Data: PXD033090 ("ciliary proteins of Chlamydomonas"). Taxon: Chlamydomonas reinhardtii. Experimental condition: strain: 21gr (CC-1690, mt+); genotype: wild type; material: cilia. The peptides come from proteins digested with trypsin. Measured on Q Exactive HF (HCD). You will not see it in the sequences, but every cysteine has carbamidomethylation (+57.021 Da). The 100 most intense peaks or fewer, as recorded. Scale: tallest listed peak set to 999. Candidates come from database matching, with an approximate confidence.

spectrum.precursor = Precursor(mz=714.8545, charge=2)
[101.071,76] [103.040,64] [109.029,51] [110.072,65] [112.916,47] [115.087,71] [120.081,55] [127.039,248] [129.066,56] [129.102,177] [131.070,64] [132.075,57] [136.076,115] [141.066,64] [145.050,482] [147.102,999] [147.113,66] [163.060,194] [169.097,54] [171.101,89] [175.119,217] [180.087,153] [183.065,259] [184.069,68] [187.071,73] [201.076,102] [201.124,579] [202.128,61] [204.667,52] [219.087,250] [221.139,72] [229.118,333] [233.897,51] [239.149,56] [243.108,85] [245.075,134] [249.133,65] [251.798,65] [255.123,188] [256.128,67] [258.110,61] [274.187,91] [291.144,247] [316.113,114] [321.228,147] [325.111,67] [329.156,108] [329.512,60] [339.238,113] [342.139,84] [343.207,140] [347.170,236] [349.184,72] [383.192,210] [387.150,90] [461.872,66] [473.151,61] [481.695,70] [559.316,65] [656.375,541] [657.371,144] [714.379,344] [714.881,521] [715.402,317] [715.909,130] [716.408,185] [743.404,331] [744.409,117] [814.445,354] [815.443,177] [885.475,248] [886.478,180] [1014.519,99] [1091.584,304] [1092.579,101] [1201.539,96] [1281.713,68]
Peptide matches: {"DIADEAASPPISSR": "99%"}
Elemental formula: C59H97N17O24
Mass error: +3.6 ppm
Intensity explained: 29%
Source protein: Uncharacterized protein (CHLRE_03g169750v5, A8IEU5)
Taxon: Chlamydomonas reinhardtii
Observed mass: 1427.694 Da
Order not shown by the fragments: D1-I2, A3-D4, P10-I11
Peak assignments: y_1+ at 175.119, a_2+ at 201.124, a_2+ 13C at 202.128, b_2+ at 229.118, ASP internal at 256.128, ADE internal at 316.113, y_3+ at 349.184, ADEA internal at 387.150, y_5+ at 559.316, y_6+ at 656.375, y_7+ at 743.404, y_7+ 13C at 744.409, y_8+ at 814.445, y_8+ 13C at 815.443, y_9+ at 885.475, y_9+ 13C at 886.478, y_10+ at 1014.519